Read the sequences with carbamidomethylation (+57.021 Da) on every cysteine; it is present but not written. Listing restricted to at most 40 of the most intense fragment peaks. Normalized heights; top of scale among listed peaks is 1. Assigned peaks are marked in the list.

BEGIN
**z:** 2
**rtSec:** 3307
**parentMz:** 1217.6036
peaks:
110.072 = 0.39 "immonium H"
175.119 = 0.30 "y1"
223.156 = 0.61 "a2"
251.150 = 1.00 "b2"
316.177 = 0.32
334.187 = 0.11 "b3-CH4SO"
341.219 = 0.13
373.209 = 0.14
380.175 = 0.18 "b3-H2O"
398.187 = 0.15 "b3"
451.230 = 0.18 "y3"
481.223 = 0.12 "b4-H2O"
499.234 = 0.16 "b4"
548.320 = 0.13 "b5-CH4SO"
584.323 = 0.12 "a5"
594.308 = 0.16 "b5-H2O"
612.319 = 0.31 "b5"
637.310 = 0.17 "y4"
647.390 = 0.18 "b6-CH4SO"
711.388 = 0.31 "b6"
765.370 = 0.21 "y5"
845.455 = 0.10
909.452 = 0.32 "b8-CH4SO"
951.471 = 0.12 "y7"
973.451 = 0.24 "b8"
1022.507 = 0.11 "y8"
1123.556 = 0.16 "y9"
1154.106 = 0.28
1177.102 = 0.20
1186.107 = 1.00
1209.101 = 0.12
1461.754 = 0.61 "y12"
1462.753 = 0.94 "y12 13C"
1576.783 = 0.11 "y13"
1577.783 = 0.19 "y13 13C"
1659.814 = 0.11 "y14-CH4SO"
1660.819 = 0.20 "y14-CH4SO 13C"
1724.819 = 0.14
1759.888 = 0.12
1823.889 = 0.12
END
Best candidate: HLM(+15.99)TLVM(+15.99)DPLQTASVQWFER
Confidence: firm
PTMs: oxidation on M3 and oxidation on M7; Formula: C108H168N28O32S2; Calculated monoisotopic mass: 2433.1821 Da; Error: +4.3 ppm; Explained intensity: 75%; Backbone bonds with an ion: 14 of 19; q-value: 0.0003; Protein match: Adenylosuccinate lyase (ADSL, P30566); Residues: 310-329; Taxon: Homo sapiens; Measured neutral mass: 2433.193 Da

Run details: Species: Homo sapiens. Sample details: strain: BT-549; material: cells; genotype: Flag-STING expression; treatment: anti-Flag immunoprecipitation. The protein sample was treated with trypsin for digestion. The mass spectrometer used was LTQ Orbitrap Elite, with HCD as the fragmentation method.